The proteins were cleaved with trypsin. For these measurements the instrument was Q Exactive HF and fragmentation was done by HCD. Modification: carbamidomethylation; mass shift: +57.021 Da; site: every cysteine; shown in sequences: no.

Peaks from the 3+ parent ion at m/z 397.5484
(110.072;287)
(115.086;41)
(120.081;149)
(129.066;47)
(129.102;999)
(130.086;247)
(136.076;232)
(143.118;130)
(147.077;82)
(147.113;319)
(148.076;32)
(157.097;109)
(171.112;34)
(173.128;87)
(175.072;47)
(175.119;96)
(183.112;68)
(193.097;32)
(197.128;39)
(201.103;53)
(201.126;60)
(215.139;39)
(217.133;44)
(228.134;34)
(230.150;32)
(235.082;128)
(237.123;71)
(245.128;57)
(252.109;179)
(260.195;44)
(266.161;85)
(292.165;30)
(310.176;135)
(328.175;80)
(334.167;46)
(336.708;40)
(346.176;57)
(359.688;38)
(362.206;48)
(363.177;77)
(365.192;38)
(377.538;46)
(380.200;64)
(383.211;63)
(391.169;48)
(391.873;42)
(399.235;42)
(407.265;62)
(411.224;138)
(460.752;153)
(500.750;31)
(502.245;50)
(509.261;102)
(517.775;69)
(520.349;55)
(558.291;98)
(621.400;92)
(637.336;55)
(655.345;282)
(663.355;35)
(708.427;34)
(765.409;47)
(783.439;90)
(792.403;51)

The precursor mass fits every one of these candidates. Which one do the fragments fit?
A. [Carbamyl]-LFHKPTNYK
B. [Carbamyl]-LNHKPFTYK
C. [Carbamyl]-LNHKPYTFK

Answer: B

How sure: 85%
Interpreted peaks:
110.072 immonium H
120.081 immonium F
129.102 a1
130.086 y1-NH3
136.076 immonium Y
147.077 y2-NH3^2
147.113 y1
157.097 b1
217.133 internal-PF-CO
245.128 internal-PF
252.109 internal-NH
266.161 internal-HK
292.165 y2-H2O
310.176 y2
328.175 y5^2
346.176 internal-PFT
380.200 a3
391.169 b3-NH3
391.873 precursor-NH3^3
411.224 y3
460.752 y7^2
509.261 y8-NH3^2
517.775 y8^2
558.291 y4
637.336 y5-H2O
655.345 y5
783.439 y6